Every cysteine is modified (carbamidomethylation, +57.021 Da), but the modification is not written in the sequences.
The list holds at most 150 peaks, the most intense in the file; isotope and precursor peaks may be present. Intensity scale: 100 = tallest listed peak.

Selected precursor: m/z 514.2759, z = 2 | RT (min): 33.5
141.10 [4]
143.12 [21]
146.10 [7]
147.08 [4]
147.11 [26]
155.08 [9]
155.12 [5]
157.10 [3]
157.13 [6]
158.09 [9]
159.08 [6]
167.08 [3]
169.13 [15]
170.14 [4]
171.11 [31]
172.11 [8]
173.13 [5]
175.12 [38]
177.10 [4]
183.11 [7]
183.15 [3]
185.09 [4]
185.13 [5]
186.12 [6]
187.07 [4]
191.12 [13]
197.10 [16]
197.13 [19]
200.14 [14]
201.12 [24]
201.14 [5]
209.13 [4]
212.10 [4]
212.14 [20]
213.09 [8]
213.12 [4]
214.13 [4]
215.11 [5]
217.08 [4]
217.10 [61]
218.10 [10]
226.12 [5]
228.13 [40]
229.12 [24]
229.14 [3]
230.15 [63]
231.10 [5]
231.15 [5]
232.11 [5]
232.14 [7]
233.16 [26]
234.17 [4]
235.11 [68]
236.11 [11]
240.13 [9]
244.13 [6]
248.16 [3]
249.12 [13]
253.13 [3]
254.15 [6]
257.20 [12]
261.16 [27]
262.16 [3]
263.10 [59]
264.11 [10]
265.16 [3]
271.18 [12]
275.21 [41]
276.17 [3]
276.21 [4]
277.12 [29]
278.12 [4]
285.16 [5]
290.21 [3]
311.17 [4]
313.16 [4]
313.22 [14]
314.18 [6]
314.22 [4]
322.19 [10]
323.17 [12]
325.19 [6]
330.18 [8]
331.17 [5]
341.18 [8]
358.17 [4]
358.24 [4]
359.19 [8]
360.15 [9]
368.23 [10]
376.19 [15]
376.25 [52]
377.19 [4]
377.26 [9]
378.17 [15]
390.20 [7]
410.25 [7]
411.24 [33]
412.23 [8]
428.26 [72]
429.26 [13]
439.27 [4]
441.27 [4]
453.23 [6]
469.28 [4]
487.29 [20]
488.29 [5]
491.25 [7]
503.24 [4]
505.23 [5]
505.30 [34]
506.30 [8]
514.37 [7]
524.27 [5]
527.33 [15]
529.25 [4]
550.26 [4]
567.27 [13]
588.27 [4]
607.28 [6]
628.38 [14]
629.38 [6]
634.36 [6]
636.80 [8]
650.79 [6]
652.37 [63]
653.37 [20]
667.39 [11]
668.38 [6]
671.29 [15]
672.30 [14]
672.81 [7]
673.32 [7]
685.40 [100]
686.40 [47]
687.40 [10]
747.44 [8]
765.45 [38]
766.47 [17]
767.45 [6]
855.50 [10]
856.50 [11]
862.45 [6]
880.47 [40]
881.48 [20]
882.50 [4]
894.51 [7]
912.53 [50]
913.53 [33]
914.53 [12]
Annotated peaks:
147.11	y1+ +K
275.21	y2+ +K
376.25	y3+ +T
505.30	y4+ +E
652.37	y5+ +F
765.45	y6+ +L
880.47	y7+ +D
263.10	b2+ +FD
376.19	b3+ +L
257.20	y2-H2O+
358.24	y3-H2O+
487.29	y4-H2O+
634.36	y5-H2O+
747.44	y6-H2O+
358.17	b3-H2O+
235.11	a2+
341.18	int. ETK-H2O
359.19	int. ETK
360.15	int. FET-H2O
378.17	int. FET
390.20	int. LFE
491.25	int. LFET
236.11	a2+ M+1
264.11	b2+ M+1
276.21	y2+ M+1
377.19	b3+ M+1
377.26	y3+ M+1
506.30	y4+ M+1
653.37	y5+ M+1
881.48	y7+ M+1
Proposed peptides:
#1 FDLFETKK - very high
Elemental formula: C49H74N10O14
Calculated monoisotopic mass: 1026.5386 Da
Error: -1.3 ppm
Share of listed intensity explained: 30%
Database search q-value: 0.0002
Protein's organism: Madurella mycetomatis
Precursor neutral mass: 1026.537 Da
Specificity: one end was not made by the enzyme

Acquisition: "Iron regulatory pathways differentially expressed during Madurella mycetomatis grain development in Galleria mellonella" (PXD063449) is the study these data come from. Organism of origin: Madurella mycetomatis. Sample conditions: strain: MM55; material: mycelia; treatment: iron limitation; time: 7 days; medium: iron-deplete yeast nitrogen base with glucose and glutamine, pH 6.5; extract: SDS lysate, FASP tryptic digest. enzyme=trypsin. Run on Q Exactive, fragmented with HCD.